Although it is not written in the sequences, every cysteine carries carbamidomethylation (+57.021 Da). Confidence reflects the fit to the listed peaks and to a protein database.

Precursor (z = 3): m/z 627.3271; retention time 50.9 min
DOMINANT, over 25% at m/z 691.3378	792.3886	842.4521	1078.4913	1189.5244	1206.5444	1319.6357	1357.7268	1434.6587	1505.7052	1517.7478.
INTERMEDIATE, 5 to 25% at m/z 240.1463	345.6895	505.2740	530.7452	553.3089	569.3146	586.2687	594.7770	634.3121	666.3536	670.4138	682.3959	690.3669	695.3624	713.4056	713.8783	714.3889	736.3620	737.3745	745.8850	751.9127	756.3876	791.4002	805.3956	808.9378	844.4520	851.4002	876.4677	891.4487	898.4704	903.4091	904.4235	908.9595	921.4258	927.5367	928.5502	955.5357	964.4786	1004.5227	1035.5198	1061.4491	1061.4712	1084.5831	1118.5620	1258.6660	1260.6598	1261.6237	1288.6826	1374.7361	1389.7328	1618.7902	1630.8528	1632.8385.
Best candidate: QRGNLIYAIDSPDVYR
Certainty: 0.90
Next best: none found
Modified residues: none | Monoisotopic mass: 1878.9588 Da | Precursor mass error: +0.4 ppm | Share of listed intensity explained: 4% | Protein match: Nascent polypeptide-associated complex subunit alpha (EGD2, Q5ANP2) | Residues: 44-59 | Measured neutral mass: 1878.959 Da
Peaks accounted for: 736.3620 = y6, 851.4002 = y7, 964.4786 = y8, 1035.5198 = y9, 876.4677 = y15++, 569.3146 = b5, 682.3959 = b6
Further peaks fit a co-eluting peptide: NAADGLKGRVFEVCLADLQGSEDHSYRK (5+, m/z 627.91): 553.3089 = y4, 690.3669 = y5, 805.3956 = y6, 1078.4913 = y9, 1258.6660 = b12, 1319.6357 = y11, 1357.7268 = b13, 1505.7052 = y13, 1618.7902 = y14, 1630.8528 = b15

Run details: Species: Candida albicans. Sample details: strain: T0; genotype: wild type; material: cells; medium: YPD; time: exponential phase (OD 1.0-1.5). Proteolysis: trypsin. Analysis was carried out on Q Exactive.